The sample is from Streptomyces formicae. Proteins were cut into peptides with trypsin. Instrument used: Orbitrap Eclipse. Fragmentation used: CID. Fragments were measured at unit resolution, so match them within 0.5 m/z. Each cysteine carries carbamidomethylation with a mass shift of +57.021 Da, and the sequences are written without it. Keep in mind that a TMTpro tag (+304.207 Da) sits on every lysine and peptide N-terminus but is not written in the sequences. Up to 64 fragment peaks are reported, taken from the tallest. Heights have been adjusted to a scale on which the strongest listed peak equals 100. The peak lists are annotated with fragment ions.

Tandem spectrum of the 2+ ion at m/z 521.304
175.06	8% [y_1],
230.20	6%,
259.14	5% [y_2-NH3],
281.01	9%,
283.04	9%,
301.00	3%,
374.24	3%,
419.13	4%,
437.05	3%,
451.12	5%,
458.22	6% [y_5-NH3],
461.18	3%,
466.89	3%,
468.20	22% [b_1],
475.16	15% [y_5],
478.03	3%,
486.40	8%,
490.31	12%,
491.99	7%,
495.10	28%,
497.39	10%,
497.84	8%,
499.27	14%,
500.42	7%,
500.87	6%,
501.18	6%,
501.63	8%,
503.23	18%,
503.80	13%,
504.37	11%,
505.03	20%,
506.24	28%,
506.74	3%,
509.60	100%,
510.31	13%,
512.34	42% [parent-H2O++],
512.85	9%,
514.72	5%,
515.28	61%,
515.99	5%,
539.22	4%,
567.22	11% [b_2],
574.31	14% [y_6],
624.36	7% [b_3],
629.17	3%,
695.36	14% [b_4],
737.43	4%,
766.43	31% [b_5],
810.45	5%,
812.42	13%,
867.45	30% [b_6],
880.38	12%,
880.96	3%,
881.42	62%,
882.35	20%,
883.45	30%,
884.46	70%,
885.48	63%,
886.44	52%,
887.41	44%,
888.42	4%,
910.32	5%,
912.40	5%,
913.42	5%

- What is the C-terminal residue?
  Arginine, written R.

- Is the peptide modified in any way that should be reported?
  None.

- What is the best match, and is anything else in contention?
  YVGAATR
Chance of being right: 99%

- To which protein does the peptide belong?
  protein-serine/threonine phosphatase (KY5_5165c, A0A291QFE6), residues 66 to 72.

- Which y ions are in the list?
  y1, y5 and y6.

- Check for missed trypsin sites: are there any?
  Zero.